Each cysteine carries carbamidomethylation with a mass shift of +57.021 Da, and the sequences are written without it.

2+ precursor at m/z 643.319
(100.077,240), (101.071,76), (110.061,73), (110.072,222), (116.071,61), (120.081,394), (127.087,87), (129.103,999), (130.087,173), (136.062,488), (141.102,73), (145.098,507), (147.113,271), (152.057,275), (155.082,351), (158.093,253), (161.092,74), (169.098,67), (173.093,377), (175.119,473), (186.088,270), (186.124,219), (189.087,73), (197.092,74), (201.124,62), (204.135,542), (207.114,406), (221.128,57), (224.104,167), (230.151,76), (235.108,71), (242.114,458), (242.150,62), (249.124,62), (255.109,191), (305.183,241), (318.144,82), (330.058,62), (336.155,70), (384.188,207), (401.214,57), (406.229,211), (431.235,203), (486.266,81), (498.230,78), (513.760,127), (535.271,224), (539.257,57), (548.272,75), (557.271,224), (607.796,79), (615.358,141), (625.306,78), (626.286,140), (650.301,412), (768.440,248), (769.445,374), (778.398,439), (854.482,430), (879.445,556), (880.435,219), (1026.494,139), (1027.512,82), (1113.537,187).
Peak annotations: y1-18 (129.103), y8 (879.445), y2 (204.135), a2 (145.098), b3-18 (242.114), y7 (778.398), y6 (650.301), int SF-28 (207.114), imm F (120.081), b2 (173.093), b2-18 (155.082), y1 (147.113), y3 (305.183), y10^2+ (557.271), y5 (535.271), y2-18 (186.124), y4 (406.229), y10 (1113.537), y1-17 (130.087), y9 (1026.494), y9^2+ (513.760), int TSF-18 (318.144), y11^2+ (607.796), int TK (230.151), y10-18^2+ (548.272), int TS-28 (161.092), int TS (189.087), int SF (235.108), int TSF (336.155), int FT (249.124), int FT-28 (221.128)
Peptide: ATSFTKDETTGK, very strong, 99%
Mods: none
Chemical formula: C54H88N14O22
Share of listed intensity explained: 59%
Cleavages seen: 11 of 11
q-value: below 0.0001
Protein match: glutamine--tRNA ligase (NCU07926, Q7S9Z2)
Taxon: Neurospora crassa
Precursor neutral mass: 1284.623 Da

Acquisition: Derived from Neurospora crassa. Sample details: strain: FGSC 2489; genotype: wild type; medium: Vogel's salts, pre-grown on 2% sucrose; treatment: cellobiose; dose: 0.5%; time: 2 minute. For digestion, trypsin was used. Run on Q Exactive.